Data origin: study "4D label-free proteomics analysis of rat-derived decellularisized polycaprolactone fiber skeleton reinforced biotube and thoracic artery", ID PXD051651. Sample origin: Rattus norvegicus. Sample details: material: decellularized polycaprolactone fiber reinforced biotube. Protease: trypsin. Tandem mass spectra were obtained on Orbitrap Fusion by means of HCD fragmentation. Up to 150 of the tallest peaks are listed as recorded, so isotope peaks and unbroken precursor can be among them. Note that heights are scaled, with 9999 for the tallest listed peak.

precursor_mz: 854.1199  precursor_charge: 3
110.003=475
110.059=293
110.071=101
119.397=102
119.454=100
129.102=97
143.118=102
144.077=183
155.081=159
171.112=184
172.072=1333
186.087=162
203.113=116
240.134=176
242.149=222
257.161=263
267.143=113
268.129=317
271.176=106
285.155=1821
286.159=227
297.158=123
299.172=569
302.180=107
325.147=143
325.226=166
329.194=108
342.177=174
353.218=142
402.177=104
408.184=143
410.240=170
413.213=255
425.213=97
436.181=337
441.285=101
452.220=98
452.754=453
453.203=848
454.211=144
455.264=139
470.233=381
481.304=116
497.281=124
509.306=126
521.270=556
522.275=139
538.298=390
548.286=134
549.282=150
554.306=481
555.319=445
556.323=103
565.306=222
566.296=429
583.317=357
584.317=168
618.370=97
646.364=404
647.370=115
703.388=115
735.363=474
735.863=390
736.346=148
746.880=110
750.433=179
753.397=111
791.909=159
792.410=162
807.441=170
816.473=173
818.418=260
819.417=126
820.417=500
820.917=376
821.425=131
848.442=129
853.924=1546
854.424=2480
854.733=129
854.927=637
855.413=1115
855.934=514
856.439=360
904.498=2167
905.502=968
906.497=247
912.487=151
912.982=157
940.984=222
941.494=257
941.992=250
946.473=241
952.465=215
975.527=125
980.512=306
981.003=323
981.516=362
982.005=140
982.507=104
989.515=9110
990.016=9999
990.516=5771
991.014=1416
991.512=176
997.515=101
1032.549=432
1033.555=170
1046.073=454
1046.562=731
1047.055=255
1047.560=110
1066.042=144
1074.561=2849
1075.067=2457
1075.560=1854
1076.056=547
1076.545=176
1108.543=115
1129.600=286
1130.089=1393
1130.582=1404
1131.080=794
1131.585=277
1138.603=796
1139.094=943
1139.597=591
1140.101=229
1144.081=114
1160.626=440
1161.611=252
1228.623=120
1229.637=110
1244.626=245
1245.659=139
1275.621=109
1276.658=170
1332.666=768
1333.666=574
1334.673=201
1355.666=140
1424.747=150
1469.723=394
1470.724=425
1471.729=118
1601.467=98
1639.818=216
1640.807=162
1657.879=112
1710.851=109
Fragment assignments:
329.194,y_3 +GPR
497.281,y_5 +PA
554.306,y_6 +G
750.433,y_8 +PV
807.441,y_9 +G
904.498,y_10 +P
452.754,y_10++
975.527,y_11 +A
1032.549,y_12 +G
1160.626,y_13 +Q
1275.621,y_14 +D
1332.666,y_15 +G
1469.723,y_16 +H
735.363,y_16++
791.909,y_17++ +L
1639.818,y_18 +G
820.417,y_18++
1710.851,y_19 +A
912.487,y_20++ +L
940.984,y_21++ +G
989.515,y_22++ +P
1046.073,y_23++ +L
1074.561,y_24++ +G
1138.603,y_25++ +Q
172.072,b_2 +NG
285.155,b_3 +L
413.213,b_4 +Q
470.233,b_5 +G
583.317,b_6 +L
980.512,y_22-H2O++
1066.042,y_24-NH3++
1129.600,y_25-H2O++
1130.089,y_25-NH3++
267.143,b_3-H2O
268.129,b_3-NH3
452.220,b_5-H2O
453.203,b_5-NH3
565.306,b_6-H2O
566.296,b_6-NH3
144.077,a_2
257.161,a_3
143.118,GL-CO internal
155.081,PG internal
171.112,GL internal
186.087,QG internal
242.149,LQ internal
299.172,GLQ internal
509.306,PGLAGL internal
110.071,Imm-H
286.159,b_3 13C
454.211,b_5-NH3 13C
584.317,b_6 13C
735.863,y_16++ 13C
792.410,y_17++ 13C
820.917,y_18++ 13C
821.425,y_18++ 13C2
905.502,y_10 13C
912.982,y_20++ 13C
941.494,y_21++ 13C
941.992,y_21++ 13C2
990.016,y_22++ 13C
990.516,y_22++ 13C2
991.014,y_22++ 13C3
1033.555,y_12 13C
1075.067,y_24++ 13C
1075.560,y_24++ 13C2
1076.056,y_24++ 13C3
1130.582,y_25-NH3++ 13C
1131.080,y_25-NH3++ 13C2
1131.585,y_25-NH3++ 13C3
1333.666,y_15 13C
1334.673,y_15 13C2
1470.724,y_16 13C
1471.729,y_16 13C2
1640.807,y_18 13C
Proposed peptides: {"NGLQGLPGLAGLHGDQGAPGPVGPAGPR": 0.99}
Theoretical neutral mass: 2559.3306 Da | Matched intensity: 75% | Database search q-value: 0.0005 | Source protein: Collagen alpha-2(I) chain (Col1a2, P02466) | Taxon: Rattus norvegicus | Cleavage: one end was not made by the enzyme | Residues whose order the peaks leave open: N1-G2, P21-V22, P24-A25, G26-R28